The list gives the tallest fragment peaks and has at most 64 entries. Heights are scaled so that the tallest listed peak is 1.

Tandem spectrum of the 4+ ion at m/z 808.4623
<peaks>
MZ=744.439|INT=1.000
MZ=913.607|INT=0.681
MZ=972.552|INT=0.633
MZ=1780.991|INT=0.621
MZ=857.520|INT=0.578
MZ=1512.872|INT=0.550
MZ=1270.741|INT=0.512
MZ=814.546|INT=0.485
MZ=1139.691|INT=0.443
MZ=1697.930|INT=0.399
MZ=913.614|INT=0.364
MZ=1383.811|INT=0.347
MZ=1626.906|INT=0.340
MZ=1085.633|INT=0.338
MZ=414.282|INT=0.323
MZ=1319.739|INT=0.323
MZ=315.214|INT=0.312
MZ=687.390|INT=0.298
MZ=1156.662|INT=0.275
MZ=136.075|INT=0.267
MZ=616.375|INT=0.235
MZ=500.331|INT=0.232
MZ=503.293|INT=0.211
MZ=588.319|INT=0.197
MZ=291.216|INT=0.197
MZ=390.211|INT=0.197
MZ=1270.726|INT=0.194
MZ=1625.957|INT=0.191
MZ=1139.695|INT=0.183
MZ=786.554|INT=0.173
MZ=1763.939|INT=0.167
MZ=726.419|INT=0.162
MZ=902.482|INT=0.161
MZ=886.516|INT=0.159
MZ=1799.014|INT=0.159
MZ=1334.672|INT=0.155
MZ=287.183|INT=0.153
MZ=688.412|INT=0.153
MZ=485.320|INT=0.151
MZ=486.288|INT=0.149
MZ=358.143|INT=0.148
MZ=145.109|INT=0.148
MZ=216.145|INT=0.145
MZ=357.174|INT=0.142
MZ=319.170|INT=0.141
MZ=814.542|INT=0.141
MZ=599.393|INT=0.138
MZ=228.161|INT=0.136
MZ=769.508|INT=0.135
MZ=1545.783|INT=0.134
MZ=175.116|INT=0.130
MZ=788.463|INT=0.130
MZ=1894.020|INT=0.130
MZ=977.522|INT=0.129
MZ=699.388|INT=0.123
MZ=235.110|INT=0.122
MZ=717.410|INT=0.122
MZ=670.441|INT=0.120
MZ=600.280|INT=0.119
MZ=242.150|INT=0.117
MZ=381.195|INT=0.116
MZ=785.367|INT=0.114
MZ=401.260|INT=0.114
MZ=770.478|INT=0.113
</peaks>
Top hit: (itraq4)-AVVAGK(itraq4)VPEMLENATIYALDLGALIAGSR (99%)
Molecular formula: C139[13C]6H244N36[15N]2O42S; Error: +6.6 ppm; Backbone bonds with an ion: 24 of 28; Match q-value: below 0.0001; From protein: ATP-dependent Clp protease, ATP-binding subunit ClpA (clpA, B7J539); Residues: 229-257; Order not shown by the fragments: G5-K6, P8-E9, G22-A23, G27-S28
Peaks accounted for:
744.439	y8
913.607	b7
972.552	y10
1780.991	b15-H2O
857.520	y9
1512.872	b12
1270.741	b10
1697.930	b14
1383.811	b11
1626.906	b13
1085.633	y11
414.282	b3
1319.739	y13
315.214	b2
1156.662	y12
136.075	immonium Y
616.375	y6
500.331	VAGK(itraq4) internal
503.293	y5
390.211	y4
1139.695	b9
726.419	y8-H2O
1799.014	b15
485.320	b4
358.143	PEM internal
145.109	intact tag
216.145	b1
357.174	LEN internal
319.170	y3
814.542	b6
175.116	y1
242.150	LGA internal
401.260	AGK(itraq4) internal

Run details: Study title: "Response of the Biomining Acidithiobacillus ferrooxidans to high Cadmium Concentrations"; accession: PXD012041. This sample is of Acidithiobacillus ferrooxidans ATCC 53993 origin. The study asks how the biomining acidophile Acidithiobacillus ferrooxidans ATCC 53993 copes with high cadmium concentrations. Cells grown without cadmium, cells adapted to 100 mM CdSO4 and cells given a 60 min shock in 75 mM CdSO4 were compared by iTRAQ 4-plex quantitative proteomics. The three labelled samples were pooled into one mix, which was injected three times as technical replicates. Recorded for this sample: strain: ATCC 53993; material: cells; itraq mix: control (114), adapted to 100 mM CdSO4 (115), 60 min shock in 75 mM CdSO4 (116). The peptides come from proteins digested with trypsin. The mass spectrometer used for acquisition was TripleTOF 5600.